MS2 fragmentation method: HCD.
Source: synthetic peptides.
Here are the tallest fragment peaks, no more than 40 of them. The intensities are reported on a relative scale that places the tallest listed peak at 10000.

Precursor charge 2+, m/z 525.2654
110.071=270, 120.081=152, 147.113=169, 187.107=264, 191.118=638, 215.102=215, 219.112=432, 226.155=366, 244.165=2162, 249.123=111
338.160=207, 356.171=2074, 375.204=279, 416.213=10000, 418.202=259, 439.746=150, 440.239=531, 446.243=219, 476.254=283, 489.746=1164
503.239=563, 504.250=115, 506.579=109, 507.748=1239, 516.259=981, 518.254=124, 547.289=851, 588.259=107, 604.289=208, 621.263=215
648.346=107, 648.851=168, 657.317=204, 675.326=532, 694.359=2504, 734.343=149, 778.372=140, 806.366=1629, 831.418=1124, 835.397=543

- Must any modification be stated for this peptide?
  No modifications to list.

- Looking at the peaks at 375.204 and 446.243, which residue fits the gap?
  The residue matching the gap of 71.039 is alanine (A), residue mass 71.037.

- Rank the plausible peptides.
    AFHFTAMPK - 0.99

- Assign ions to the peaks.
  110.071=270 Imm-H, 120.081=152 Imm-F, 147.113=169 y1+, 187.107=264 unassigned, 191.118=638 a2+, 215.102=215 unassigned, 219.112=432 b2+, 226.155=366 y2-H2O+, 244.165=2162 y2+, 249.123=111 int(FT)
338.160=207 unassigned, 356.171=2074 b3+, 375.204=279 y3+, 416.213=10000 y7++, 418.202=259 unassigned, 439.746=150 unassigned, 440.239=531 unassigned, 446.243=219 y4+, 476.254=283 unassigned, 489.746=1164 y8++
503.239=563 b4+, 504.250=115 unassigned, 506.579=109 unassigned, 507.748=1239 unassigned, 516.259=981 parent-H2O++, 518.254=124 unassigned, 547.289=851 y5+, 588.259=107 unassigned, 604.289=208 b5+, 621.263=215 unassigned
648.346=107 unassigned, 648.851=168 unassigned, 657.317=204 b6-H2O+, 675.326=532 b6+, 694.359=2504 y6+, 734.343=149 unassigned, 778.372=140 a7+, 806.366=1629 b7+, 831.418=1124 y7+, 835.397=543 unassigned

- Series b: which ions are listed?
  b2, b3, b4, b5, b6 and b7.